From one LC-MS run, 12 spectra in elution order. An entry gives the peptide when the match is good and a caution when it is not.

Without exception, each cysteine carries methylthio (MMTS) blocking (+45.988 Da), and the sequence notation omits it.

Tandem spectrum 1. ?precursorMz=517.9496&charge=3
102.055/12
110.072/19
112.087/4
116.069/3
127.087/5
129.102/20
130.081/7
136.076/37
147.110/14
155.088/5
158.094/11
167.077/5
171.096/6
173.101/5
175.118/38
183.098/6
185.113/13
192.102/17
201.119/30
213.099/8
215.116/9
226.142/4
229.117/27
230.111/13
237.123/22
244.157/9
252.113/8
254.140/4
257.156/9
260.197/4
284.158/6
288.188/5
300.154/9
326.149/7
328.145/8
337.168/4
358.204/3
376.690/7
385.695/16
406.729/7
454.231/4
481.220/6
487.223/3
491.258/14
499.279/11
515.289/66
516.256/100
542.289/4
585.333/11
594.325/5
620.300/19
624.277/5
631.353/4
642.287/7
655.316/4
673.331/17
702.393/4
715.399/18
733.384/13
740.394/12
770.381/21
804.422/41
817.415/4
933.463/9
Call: KPTSPTAGPPATTTPK
ID confidence: 60%
Peak identities: y(1)-H2O = 129.102, y(7)^2+ = 358.204, y(8)^2+ = 406.729, b(6)-H2O = 594.325, y(7) = 715.399, b(8) = 740.394

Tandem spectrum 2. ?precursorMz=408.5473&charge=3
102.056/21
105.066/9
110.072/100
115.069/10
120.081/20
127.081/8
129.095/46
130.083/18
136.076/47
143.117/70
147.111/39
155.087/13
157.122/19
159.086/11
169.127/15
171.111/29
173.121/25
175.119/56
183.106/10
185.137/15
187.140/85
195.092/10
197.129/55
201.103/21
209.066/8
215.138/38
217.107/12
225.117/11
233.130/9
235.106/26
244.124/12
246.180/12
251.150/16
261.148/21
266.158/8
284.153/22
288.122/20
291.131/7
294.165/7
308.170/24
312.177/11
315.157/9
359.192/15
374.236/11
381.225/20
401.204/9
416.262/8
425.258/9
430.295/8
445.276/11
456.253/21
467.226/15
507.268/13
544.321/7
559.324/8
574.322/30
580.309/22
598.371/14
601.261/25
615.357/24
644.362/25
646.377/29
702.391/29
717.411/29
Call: HGNVVHLYER
ID confidence: 90%
Peak identities: immonium E = 102.056, immonium H = 110.072, immonium Y = 136.076, y(1) = 175.119, y(5)^2+ = 359.192, y(3) = 467.226, b(5) = 507.268, y(4) = 580.309

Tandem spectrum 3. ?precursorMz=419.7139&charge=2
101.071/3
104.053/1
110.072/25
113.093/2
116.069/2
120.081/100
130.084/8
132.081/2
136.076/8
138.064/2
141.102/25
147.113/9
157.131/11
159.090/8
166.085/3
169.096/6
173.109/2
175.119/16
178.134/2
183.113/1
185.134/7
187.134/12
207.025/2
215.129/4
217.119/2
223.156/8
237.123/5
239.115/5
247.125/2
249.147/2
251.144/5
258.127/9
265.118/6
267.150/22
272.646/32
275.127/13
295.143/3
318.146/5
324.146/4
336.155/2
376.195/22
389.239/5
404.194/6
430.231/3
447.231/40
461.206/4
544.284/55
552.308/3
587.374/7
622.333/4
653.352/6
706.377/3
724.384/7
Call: FFPAGSGR
ID confidence: 90%
Peak identities: immonium F = 120.081, int. PA-CO = 141.102, int. PA = 169.096, y(1) = 175.119, a(2) = 267.150, y(6)^2+ = 272.646, b(2) = 295.143, y(4) = 376.195, y(5) = 447.231, y(6) = 544.284
Looks chimeric with: LATYLEK [z=2] - y(1) = 147.113, y(3) = 389.239, y(4) = 552.308, y(5) = 653.352, y(6) = 724.384

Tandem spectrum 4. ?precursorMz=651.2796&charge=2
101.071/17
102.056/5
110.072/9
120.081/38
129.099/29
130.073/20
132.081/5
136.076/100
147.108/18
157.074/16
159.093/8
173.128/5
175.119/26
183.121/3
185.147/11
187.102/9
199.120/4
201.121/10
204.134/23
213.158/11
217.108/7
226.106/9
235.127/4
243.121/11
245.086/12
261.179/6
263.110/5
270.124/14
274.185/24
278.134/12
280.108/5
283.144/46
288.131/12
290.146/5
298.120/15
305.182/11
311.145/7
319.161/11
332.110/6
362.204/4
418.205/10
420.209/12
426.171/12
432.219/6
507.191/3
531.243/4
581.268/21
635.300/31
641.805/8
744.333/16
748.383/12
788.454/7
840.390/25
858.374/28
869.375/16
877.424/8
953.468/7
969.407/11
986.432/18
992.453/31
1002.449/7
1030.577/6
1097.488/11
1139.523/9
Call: EWQNYYQDR
ID confidence: 99%
Peak identities: immonium Q = 101.071, a(1) = 102.056, immonium Y = 136.076, immonium W = 159.093, y(1) = 175.119, a(2) = 288.131, y(2) = 290.146, b(2)-H2O = 298.120, y(3) = 418.205, y(4) = 581.268, y(5) = 744.333, y(6) = 858.374, y(7)-NH3 = 969.407, y(7) = 986.432
Looks chimeric with: YFDEISQDTGK [z=2] - y(2) = 204.134, y(3) = 305.182, y(4) = 420.209, y(6) = 635.300, y(7) = 748.383, y(8) = 877.424, y(9) = 992.453, y(10) = 1139.523

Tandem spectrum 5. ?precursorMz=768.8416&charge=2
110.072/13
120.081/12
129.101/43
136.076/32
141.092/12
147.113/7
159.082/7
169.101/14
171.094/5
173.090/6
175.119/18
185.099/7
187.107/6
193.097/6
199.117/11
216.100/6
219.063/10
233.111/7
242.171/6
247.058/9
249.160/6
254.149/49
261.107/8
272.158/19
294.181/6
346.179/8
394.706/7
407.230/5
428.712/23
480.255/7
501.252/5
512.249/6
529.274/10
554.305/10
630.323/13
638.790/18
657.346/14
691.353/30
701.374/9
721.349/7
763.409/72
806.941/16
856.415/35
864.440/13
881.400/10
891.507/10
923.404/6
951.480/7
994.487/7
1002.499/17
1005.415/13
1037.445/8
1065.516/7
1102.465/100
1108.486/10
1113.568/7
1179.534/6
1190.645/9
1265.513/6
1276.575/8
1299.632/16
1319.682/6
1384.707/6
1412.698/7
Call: ASLYPCPETPQER
ID confidence: 99%
Peak identities: immonium Y = 136.076, y(1) = 175.119, b(3)-H2O = 254.149, b(3) = 272.158, y(7)^2+ = 428.712, y(4)-NH3 = 512.249, y(4) = 529.274, y(5) = 630.323, y(7) = 856.415, y(8) = 1005.415, y(9) = 1102.465

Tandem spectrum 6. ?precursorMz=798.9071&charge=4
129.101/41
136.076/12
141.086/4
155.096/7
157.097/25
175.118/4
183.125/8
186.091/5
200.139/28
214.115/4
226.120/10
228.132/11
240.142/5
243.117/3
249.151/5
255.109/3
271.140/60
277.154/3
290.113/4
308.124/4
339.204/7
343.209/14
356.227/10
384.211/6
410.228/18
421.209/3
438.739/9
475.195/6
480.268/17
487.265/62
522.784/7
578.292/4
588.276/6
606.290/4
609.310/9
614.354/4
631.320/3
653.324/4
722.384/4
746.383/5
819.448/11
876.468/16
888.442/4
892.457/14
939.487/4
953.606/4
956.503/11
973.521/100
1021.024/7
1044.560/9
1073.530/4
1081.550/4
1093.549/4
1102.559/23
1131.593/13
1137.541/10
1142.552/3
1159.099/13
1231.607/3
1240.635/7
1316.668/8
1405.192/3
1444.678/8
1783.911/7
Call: GVNIGGAGSYIYEKPQIEGQSAPGPIEHPAR
ID confidence: 99%
Peak identities: a(2) = 129.101, immonium Y = 136.076, b(2) = 157.097, y(1) = 175.118, int. NI-CO = 200.139, int. PQ = 226.120, int. NI = 228.132, b(3) = 271.140, int. YI = 277.154, int. GSY-H2O = 290.113, int. GSY = 308.124, int. PQI = 339.204, y(3) = 343.209, y(7)^2+ = 410.228, int. YEK = 421.209, y(8)^2+ = 438.739, y(4) = 480.268, y(9)^2+ = 487.265, y(10)^2+ = 522.784, y(5) = 609.310, int. PGPIEH = 631.320, int. PQIEGQ = 653.324, y(7) = 819.448, y(8) = 876.468, y(17)^2+ = 892.457, y(18)^2+ = 956.503, y(9) = 973.521, y(19)^2+ = 1021.024, y(10) = 1044.560, y(20)-H2O^2+ = 1093.549, y(20)^2+ = 1102.559, y(11) = 1131.593, y(22)^2+ = 1240.635, y(13) = 1316.668, y(27)^2+ = 1405.192, y(17) = 1783.911

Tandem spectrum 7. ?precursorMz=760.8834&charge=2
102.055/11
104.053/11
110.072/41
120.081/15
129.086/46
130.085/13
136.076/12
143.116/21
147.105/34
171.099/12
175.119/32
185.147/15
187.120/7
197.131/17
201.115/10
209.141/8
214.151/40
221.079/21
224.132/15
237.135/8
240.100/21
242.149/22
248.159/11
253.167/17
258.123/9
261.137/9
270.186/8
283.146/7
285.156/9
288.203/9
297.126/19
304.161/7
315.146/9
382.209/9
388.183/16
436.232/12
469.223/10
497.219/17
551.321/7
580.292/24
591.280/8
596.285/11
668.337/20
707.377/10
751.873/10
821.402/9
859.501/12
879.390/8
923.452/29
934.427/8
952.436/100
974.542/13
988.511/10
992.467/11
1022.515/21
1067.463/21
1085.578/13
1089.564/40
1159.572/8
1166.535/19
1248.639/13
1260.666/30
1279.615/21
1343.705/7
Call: QIIVDPSTFSEER
ID confidence: 99%
Peak identities: immonium E = 102.055, immonium F = 120.081, y(1) = 175.119, b(2) = 242.149, y(2) = 304.161, b(5)-H2O = 551.321, precursor-H2O^2+ = 751.873, y(8)-H2O = 934.427, y(8) = 952.436, y(9) = 1067.463, y(10) = 1166.535, y(11) = 1279.615

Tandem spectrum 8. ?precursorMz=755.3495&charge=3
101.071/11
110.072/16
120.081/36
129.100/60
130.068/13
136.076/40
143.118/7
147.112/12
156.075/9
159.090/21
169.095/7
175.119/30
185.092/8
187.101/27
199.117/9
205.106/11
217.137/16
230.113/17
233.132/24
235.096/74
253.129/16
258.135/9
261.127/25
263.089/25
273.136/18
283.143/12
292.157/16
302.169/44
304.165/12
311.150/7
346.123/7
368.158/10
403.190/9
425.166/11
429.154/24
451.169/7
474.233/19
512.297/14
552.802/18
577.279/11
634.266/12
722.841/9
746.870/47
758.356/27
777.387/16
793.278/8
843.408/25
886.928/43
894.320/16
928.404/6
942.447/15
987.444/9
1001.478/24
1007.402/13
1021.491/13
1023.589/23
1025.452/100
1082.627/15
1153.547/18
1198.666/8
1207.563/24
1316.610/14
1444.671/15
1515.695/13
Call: CLTQSGIAGAYKPFNLETCR
ID confidence: 99%
Peak identities: immonium Q = 101.071, immonium F = 120.081, immonium Y = 136.076, y(1) = 175.119, int. TQ = 230.113, a(2) = 235.096, b(2) = 263.089, b(3)-H2O = 346.123, y(3) = 425.166, y(9)^2+ = 577.279, y(12)^2+ = 722.841, y(13)^2+ = 758.356, y(15)^2+ = 843.408, y(16)^2+ = 886.928, y(7) = 928.404, y(17)-NH3^2+ = 942.447, y(18)^2+ = 1001.478, y(8) = 1025.452, y(9) = 1153.547, y(10) = 1316.610, y(12) = 1444.671, y(13) = 1515.695

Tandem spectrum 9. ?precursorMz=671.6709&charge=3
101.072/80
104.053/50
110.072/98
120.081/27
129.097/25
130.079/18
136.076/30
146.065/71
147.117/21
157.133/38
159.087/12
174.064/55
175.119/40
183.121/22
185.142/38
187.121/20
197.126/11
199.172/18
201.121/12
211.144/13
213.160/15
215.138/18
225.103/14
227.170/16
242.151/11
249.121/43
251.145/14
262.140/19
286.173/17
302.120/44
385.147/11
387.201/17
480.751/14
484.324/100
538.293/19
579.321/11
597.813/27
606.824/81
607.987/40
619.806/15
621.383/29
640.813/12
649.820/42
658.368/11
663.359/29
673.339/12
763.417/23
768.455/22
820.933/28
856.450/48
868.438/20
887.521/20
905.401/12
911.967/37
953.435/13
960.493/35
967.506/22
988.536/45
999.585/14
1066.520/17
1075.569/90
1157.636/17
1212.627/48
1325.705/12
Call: (ac)-MQADSLLHSGYFHPVLR
ID confidence: 99%
Peak identities: immonium Q = 101.072, immonium M = 104.053, immonium H = 110.072, immonium F = 120.081, immonium Y = 136.076, a(1) = 146.065, y(1) = 175.119, int. VL = 213.160, b(2) = 302.120, y(4) = 484.324, y(9)^2+ = 538.293, y(10)-H2O^2+ = 597.813, y(5) = 621.383, y(11)^2+ = 663.359, y(13)^2+ = 763.417, y(6) = 768.455, y(14)^2+ = 820.933, y(15)^2+ = 856.450, y(16)-NH3^2+ = 911.967, y(8) = 988.536, y(9) = 1075.569, y(10) = 1212.627, y(11) = 1325.705

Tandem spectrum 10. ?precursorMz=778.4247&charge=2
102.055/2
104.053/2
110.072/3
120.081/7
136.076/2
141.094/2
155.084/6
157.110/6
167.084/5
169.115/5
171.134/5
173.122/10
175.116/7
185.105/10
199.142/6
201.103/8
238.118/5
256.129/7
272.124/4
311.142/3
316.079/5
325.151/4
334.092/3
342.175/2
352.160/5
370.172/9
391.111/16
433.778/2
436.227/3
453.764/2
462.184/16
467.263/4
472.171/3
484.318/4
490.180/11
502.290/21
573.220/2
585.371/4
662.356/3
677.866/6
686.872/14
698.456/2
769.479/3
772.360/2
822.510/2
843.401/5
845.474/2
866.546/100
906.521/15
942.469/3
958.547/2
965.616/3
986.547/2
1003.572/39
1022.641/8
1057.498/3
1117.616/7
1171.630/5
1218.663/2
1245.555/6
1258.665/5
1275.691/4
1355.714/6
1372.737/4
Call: SLPSCGVPAITPVIR
ID confidence: 90%
Peak identities: y(1) = 175.116, int. PSCG = 391.111, y(8)^2+ = 433.778, y(4) = 484.318, int. PSCGV = 490.180, b(6)-H2O = 573.220, y(5) = 585.371, y(6) = 698.456, y(8) = 866.546, y(9) = 965.616, y(10) = 1022.641, y(11) = 1171.630, y(12) = 1258.665, y(13) = 1355.714

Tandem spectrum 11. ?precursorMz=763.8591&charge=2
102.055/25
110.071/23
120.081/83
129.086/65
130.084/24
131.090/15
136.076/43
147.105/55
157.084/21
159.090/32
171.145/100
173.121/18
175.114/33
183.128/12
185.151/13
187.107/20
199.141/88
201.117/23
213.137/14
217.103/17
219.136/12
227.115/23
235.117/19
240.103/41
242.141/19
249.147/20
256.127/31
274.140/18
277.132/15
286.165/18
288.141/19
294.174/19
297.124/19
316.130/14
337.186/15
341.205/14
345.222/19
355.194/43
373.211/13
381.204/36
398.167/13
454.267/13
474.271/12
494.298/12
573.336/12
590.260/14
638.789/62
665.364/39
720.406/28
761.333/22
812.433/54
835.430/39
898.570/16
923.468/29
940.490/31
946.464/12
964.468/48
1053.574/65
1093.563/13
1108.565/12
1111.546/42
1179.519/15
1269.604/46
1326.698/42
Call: EQGTFEDFVEGLR
ID confidence: 99%
Peak identities: a(1) = 102.055, immonium F = 120.081, b(3)-H2O = 297.124, y(3) = 345.222, b(4)-H2O = 398.167, y(4) = 474.271, y(5) = 573.336, y(6) = 720.406, y(7) = 835.430, y(8)-H2O = 946.464, y(8) = 964.468, y(9) = 1111.546, y(11) = 1269.604

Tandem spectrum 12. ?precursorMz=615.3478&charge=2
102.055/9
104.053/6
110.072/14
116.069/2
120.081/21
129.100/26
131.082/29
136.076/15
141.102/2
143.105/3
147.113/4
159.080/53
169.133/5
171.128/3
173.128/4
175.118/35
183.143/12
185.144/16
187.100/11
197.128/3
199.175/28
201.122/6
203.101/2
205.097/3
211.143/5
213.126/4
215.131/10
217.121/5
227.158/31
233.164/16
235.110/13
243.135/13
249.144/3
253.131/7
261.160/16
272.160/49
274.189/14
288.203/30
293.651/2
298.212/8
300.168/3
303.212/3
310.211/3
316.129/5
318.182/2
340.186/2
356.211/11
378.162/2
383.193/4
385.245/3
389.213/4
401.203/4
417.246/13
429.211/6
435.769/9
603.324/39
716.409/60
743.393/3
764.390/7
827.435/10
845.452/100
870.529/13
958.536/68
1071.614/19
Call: SALLELWELR
ID confidence: 99%
Peak identities: immonium E = 102.055, a(2) = 131.082, y(1) = 175.118, int. LE = 243.135, b(3) = 272.160, y(2) = 288.203, int. ALL = 298.212, int. LW = 300.168, int. WE = 316.129, b(4) = 385.245, y(3) = 417.246, int. ELW = 429.211, y(4) = 603.324, y(5) = 716.409, y(6)-H2O = 827.435, y(6) = 845.452, y(7) = 958.536, y(8) = 1071.614

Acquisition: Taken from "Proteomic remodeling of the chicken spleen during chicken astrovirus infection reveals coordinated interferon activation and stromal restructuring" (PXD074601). The sample was obtained from Gallus gallus. Conditions of this sample: strain: specific-pathogen-free White Leghorn; material: spleen; time: 4 days post-infection. Digested with trypsin. Spectra from Q Exactive.